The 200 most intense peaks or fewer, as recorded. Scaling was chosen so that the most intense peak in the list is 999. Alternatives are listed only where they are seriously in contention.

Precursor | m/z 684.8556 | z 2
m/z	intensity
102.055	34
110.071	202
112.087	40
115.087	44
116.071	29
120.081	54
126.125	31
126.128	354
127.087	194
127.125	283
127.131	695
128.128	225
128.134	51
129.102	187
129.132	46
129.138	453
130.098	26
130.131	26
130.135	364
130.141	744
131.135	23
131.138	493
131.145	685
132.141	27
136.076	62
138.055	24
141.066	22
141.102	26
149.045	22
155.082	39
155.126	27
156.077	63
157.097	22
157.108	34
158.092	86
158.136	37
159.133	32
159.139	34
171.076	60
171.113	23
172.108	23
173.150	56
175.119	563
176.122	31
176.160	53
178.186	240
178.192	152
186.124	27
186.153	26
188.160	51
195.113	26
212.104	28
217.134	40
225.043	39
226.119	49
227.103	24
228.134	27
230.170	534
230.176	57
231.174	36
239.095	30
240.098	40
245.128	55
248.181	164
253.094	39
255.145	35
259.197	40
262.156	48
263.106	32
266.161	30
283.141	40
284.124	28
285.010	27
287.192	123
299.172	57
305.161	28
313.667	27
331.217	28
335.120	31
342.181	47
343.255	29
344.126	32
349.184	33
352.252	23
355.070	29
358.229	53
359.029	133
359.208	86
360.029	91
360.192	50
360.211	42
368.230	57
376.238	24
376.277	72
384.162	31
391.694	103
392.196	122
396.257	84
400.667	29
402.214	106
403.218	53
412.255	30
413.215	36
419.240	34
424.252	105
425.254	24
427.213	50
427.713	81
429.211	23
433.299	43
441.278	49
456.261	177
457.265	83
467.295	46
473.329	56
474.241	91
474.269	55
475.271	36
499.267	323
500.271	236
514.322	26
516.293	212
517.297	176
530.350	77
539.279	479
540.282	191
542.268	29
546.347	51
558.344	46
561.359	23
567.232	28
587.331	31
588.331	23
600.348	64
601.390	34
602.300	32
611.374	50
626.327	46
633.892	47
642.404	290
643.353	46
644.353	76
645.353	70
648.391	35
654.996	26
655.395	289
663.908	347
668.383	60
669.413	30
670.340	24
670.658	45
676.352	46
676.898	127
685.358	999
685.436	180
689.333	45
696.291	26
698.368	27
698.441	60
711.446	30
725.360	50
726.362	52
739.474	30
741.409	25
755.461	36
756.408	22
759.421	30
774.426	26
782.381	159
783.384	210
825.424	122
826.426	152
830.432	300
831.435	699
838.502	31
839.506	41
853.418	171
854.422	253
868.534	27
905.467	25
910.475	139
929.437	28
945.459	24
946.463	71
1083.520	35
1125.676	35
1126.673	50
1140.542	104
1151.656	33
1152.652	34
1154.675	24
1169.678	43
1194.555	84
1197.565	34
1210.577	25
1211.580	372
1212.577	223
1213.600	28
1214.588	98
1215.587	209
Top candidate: [+229.1629]-GHDWGAPPFR (confidence 0.99)
PTMs: a TMT 6/10/11-plex tag on the N-terminus
Chemical formula: C61[13C]4H90N17[15N]O15
Mass error: +2.1 ppm
Share of listed intensity explained: 44%
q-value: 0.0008
From protein: Sushi domain-containing protein 2 (SUSD2, Q9UGT4)
Neutral mass: 1367.697 Da
Peaks accounted for: 110.071 = imm. H | 112.087 = imm. R-NH3 | 120.081 = imm. F | 126.125 = tag reporter | 126.128 = tag reporter | 127.125 = tag reporter | 127.131 = tag reporter | 128.128 = tag reporter | 128.134 = tag reporter | 129.132 = tag reporter | 129.138 = tag reporter | 130.131 = tag reporter | 130.135 = tag reporter | 130.141 = tag reporter | 131.135 = tag reporter | 131.138 = tag reporter | 131.145 = tag reporter | 132.141 = tag reporter+i | 157.108 = y1-H2O | 158.092 = y1-NH3 | 175.119 = y1 | 176.122 = y1+i | 226.119 = GAP internal | 230.170 = cleaved tag | 231.174 = cleaved tag+i | 259.197 = a1 | 287.192 = b1 | 305.161 = y2-NH3 | 342.181 = PPF internal | 391.694 = b5²⁺ | 396.257 = a2 | 402.214 = y3-NH3 | 403.218 = y3-NH3+i | 419.240 = y3 | 424.252 = b2 | 425.254 = b2+i | 427.213 = b6²⁺ | 499.267 = y4-NH3 | 516.293 = y4 | 539.279 = b3 | 540.282 = b3+i | 587.331 = y5 | 588.331 = y5+i | 644.353 = y6 | 725.360 = b4 | 782.381 = b5 | 825.424 = a6 | 830.432 = y7 | 853.418 = b6 | 945.459 = y8

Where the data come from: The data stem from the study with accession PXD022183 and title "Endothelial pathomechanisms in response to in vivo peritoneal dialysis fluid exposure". This sample is of Homo sapiens origin. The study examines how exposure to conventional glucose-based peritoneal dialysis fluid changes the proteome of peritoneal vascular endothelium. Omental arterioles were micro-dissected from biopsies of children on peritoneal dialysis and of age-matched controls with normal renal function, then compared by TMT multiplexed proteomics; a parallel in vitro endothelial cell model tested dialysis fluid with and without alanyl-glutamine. Proteolytic enzyme: trypsin. Setup: Q Exactive, HCD.